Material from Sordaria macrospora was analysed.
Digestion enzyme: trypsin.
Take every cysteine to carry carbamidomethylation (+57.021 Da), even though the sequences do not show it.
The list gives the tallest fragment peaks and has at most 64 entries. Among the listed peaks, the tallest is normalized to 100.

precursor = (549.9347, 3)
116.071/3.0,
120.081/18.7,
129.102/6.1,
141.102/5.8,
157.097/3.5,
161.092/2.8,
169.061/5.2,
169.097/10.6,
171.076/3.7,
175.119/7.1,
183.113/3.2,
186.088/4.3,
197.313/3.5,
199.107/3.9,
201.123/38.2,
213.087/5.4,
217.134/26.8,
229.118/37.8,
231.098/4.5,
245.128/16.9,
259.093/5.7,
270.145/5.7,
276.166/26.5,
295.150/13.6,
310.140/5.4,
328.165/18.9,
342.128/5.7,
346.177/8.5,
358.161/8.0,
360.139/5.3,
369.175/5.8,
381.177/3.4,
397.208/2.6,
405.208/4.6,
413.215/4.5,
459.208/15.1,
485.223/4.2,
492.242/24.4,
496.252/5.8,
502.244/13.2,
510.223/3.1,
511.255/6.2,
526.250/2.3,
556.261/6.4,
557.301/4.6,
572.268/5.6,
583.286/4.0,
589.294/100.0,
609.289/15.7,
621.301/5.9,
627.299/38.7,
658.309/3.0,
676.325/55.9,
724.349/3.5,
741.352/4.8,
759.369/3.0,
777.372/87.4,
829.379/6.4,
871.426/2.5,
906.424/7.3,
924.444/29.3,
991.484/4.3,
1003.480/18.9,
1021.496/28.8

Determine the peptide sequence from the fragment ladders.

The precursor m/z of 549.9347 at charge 3+ translates to a neutral mass of 1646.782 Da.

y ladder as read from the C-terminus, with water plus a proton (19.018) as the base:
y1 175.119: +156.101 = R
y2 276.166: +101.047 = T
y3 405.208: +129.042 = E
y4 492.242: +87.034 = S
y5 589.294: +97.052 = P
y6 676.325: +87.031 = S
y7 777.372: +101.047 = T
y8 924.444: +147.072 = F
y9 1021.496: +97.052 = P
The gap from the last y ion to the whole peptide (MH+) is 626.29, which corresponds to an unread stretch

b-ion series, N-terminus onward, starting at 1.007 (a proton):
b2 229.118: +228.111 = tentatively D + L/I, or E + V, or M + P, order unknown
b3 358.161: +129.043 = E
b4 459.208: +101.047 = T
b5 556.261: +97.053 = P
b6 627.299: +71.038 = A
b7 724.349: +97.050 = P
b8 871.426: +147.077 = F

That gives [gap 228.111]ETPAPFTSPSETR; these steps do not settle the rest.

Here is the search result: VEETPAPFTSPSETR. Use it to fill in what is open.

228.111 Da is VE, whose residues add up to 228.111.
Calculated mass 1646.779 Da; observed 1646.782 Da.

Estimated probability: 99%
Explained peaks:
y5	589.294
y7	777.372
y6	676.325
b6	627.299
a2	201.123
b2	229.118
y8	924.444
y9	1021.496
int(PF-CO)	217.134
y2	276.166
y4	492.242
int(PFT-H2O)	328.165
y9-H2O	1003.480
immonium F	120.081
int(PF)	245.128
b6-H2O	609.289
b4	459.208
y5++	295.150
y9-H2O++	502.244
int(PA)	169.097
int(PFT)	346.177
b3	358.161
y8-H2O	906.424
y1	175.119
b5	556.261
y9++	511.255
int(PA-CO)	141.102
int(EE)	259.093
int(TPA)	270.145
int(EET-H2O)	342.128
y5-NH3	572.268
int(ET-H2O)	213.087
int(EET)	360.139
y3	405.208
int(ET)	231.098
int(PAPF)	413.215
int(TP)	199.107
b7	724.349
y6-H2O	658.309
y7-H2O	759.369
b8	871.426